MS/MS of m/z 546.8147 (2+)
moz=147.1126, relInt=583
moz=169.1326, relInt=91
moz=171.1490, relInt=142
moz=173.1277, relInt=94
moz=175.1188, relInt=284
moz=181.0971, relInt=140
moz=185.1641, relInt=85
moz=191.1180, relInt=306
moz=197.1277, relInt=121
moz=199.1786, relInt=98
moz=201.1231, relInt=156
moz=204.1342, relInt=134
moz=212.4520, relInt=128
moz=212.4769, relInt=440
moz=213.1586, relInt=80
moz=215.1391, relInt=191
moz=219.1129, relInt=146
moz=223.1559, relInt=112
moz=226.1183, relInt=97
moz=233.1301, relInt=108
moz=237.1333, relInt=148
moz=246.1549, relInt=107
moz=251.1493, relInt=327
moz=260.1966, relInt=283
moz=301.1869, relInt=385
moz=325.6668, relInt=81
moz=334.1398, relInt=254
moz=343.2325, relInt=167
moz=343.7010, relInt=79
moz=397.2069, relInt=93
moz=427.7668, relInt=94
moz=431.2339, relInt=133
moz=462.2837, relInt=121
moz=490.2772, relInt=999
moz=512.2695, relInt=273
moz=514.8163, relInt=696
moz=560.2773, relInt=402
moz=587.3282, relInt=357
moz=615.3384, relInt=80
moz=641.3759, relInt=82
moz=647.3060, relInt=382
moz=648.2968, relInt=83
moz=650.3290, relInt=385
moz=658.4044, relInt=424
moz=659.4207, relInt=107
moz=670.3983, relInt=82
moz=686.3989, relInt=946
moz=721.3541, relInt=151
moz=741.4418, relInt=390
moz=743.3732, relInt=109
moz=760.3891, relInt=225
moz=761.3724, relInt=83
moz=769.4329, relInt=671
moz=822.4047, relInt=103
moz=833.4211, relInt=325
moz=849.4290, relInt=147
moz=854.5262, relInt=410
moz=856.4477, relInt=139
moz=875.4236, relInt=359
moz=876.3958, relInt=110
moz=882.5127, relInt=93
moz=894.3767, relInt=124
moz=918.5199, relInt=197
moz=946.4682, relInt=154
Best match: RIGYPVM[Oxidation]IK
Probability correct: 0.99
Theoretical neutral mass: 1091.6161 Da
Mass error: -1.2 ppm
Intensity explained: 36%
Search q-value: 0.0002
Organism: Homo sapiens
Neutral mass: 1091.615 Da
Order not shown by the fragments: R1-Y4
Matched peaks:
y1: 147.1126
y2: 260.1966
y3-CH4SO: 343.2325
b6++: 343.7010
a4: 462.2837
b4: 490.2772
p-CH4SO++: 514.8163
b5: 587.3282
a6: 658.4044
b6: 686.3989
b7-CH4SO: 769.4329
b8-CH4SO: 882.5127

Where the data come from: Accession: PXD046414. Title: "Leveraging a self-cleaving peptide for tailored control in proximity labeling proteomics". Sampled organism(s): Homo sapiens. Sample details: material: cells; extract: streptavidin pull-down of biotinylated proteins. Proteins were subjected to digestion with trypsin. Recorded on Q Exactive HF. Fragment m/z values are singly charged equivalents where a charge could be assigned, and as recorded otherwise.